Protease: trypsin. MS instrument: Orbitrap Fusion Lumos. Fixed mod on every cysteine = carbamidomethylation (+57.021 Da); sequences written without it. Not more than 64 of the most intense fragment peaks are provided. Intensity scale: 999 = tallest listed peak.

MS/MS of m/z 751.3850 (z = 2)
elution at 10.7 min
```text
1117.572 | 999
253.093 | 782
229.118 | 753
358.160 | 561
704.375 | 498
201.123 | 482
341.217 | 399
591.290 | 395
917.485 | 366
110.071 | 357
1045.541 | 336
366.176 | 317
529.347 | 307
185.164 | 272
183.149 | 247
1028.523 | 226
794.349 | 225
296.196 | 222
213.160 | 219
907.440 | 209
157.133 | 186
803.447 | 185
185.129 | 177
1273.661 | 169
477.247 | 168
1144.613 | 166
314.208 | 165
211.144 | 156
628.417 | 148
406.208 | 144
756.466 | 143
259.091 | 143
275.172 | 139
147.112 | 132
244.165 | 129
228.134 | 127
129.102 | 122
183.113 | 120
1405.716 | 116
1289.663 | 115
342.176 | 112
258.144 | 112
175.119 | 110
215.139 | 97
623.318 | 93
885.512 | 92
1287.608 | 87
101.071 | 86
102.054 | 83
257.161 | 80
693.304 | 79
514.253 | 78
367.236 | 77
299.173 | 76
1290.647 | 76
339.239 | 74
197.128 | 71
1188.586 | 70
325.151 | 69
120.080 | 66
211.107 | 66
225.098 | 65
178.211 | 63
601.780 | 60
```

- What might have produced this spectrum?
  VEEVQNVINAMQK - very likely or VEEVQNVLNAMQK - long shot

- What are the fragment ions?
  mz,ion
147.11,y1
275.17,y2
406.21,y3
477.25,y4
591.29,y5
704.38,y6
803.45,y7
917.49,y8
1045.54,y9
1144.61,y10
1273.66,y11
229.12,b2
358.16,b3
129.10,y1-H2O
257.16,y2-H2O
258.14,y2-NH3
1028.52,y9-NH3
211.11,b2-H2O
201.12,a2
299.17,internal INA
342.18,internal VQN
101.07,imm Q
102.05,imm E

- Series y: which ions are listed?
  y1, y2, y3, y4, y5, y6, y7, y8, y9, y10 and y11.

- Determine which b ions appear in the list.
  b2 and b3.

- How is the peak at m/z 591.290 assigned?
  Assignment for m/z 591.290: y5, i.e. the last 5 residues (NAMQK), charge 1+.

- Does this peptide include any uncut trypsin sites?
  No.